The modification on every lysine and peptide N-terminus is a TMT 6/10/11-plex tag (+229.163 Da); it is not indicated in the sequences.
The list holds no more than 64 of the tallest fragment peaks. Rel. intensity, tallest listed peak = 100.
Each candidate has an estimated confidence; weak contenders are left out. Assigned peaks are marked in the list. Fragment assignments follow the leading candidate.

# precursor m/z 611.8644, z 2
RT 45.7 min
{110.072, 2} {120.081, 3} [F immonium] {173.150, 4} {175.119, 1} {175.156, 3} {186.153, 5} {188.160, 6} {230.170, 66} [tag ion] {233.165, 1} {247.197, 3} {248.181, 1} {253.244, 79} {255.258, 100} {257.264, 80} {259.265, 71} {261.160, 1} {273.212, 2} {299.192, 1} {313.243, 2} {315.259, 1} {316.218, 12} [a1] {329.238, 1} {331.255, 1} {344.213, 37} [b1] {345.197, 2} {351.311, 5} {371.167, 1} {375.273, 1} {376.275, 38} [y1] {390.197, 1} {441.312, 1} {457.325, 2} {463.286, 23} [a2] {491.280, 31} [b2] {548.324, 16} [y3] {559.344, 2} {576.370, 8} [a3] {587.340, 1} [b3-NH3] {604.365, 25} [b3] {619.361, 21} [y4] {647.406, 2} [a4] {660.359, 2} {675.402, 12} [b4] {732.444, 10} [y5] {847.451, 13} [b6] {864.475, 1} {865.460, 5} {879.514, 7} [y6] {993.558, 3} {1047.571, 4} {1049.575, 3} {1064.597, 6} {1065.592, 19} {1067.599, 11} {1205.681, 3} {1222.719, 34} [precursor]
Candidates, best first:
1. NFLAGDK - 98%
Precursor mass error: +1.6 ppm
Explained intensity: 45%
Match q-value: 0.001
Protein: Cupin type-1 domain-containing protein (KIW84_056125, A0A9D5AGJ1)
Protein positions: 396-402

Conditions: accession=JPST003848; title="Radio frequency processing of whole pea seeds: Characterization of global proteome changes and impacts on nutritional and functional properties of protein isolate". The origin of the sample is Lathyrus oleraceus subsp. oleraceus. Experimental condition: material: seed protein isolate. Cleaved with trypsin. MS used: Q Exactive.